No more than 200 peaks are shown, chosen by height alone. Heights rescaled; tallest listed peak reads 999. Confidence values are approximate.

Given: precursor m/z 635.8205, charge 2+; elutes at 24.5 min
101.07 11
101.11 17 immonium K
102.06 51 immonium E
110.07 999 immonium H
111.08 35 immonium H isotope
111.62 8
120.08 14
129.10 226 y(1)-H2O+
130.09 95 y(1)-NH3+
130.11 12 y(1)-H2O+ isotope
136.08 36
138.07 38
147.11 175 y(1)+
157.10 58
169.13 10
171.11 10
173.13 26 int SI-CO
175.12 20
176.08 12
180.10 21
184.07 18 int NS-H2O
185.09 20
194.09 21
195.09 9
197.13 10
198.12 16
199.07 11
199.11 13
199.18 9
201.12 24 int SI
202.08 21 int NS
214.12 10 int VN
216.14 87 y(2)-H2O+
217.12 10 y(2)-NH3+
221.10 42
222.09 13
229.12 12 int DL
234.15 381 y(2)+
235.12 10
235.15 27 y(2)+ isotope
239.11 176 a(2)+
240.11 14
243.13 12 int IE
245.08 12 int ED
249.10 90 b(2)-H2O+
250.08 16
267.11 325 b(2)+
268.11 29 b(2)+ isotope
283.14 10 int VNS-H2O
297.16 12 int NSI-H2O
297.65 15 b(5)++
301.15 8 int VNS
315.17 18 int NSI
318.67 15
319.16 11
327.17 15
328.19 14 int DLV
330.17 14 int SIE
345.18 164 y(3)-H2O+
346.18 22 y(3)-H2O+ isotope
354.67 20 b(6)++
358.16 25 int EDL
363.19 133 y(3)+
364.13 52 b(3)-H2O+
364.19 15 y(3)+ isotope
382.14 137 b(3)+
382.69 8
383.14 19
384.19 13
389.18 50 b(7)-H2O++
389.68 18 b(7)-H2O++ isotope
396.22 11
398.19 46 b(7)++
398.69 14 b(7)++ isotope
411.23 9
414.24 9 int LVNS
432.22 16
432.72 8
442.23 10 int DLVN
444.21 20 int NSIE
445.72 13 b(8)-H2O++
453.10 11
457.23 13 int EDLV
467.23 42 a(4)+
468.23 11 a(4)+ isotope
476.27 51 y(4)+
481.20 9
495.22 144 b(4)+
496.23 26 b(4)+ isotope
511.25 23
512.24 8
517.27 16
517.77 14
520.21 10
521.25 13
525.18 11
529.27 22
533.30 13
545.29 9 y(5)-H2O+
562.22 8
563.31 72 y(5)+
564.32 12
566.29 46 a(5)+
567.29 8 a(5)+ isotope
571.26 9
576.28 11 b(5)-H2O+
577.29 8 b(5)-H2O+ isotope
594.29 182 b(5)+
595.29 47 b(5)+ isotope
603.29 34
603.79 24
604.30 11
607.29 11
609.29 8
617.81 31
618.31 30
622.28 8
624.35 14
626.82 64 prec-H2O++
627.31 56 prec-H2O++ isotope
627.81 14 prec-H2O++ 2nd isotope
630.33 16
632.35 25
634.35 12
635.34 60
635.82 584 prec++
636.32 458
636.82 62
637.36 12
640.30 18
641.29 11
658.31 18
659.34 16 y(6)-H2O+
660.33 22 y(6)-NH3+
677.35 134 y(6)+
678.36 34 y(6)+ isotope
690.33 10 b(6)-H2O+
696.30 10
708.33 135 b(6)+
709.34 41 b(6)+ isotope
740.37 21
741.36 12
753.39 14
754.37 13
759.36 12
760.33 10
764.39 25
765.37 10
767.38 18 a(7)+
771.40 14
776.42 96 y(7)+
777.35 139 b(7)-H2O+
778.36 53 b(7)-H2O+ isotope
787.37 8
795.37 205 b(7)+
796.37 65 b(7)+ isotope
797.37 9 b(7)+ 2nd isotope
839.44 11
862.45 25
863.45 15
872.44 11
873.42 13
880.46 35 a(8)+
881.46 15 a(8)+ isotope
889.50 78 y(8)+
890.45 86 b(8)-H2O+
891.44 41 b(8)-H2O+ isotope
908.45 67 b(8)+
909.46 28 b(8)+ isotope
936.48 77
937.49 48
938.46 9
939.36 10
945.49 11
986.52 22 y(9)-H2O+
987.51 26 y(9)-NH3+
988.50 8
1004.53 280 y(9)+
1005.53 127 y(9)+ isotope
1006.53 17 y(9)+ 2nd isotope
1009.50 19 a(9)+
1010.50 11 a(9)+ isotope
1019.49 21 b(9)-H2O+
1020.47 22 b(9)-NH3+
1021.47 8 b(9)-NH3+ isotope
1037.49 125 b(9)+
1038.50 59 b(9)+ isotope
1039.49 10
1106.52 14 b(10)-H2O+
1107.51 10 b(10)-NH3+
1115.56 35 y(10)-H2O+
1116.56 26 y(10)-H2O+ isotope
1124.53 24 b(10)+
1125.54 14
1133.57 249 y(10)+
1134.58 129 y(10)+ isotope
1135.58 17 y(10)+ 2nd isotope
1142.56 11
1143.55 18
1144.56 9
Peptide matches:
  HEDLVNSIESK: confident
Modified residues: none | Precursor mass error: +5.0 ppm | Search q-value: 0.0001 | Source protein: Cytochrome b-c1 complex subunit 1, mitochondrial (COR1, P07256) | Protein's organism: Saccharomyces cerevisiae | Precursor neutral mass: 1269.626 Da | Order taken from the database: none
Probable co-eluting peptide: RHLNDQPNADIVTIGDK [z=3] - y(3)+ 319.16, y(5)+ 533.30, b(5)+ 636.32, b(6)+ 764.39

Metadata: The sample is from Saccharomyces cerevisiae. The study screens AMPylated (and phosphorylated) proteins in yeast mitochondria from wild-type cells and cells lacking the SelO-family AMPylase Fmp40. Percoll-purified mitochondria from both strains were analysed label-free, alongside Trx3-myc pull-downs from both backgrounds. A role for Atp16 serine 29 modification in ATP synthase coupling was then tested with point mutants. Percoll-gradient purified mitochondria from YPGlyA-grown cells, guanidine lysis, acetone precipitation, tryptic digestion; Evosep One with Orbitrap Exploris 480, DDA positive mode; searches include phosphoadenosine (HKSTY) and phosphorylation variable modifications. Sample details: material: mitochondria; genotype: fmp40 deletion; method: Orbitrap Exploris 480, DDA positive mode. The proteins underwent trypsin digestion. Peptides were fragmented with HCD.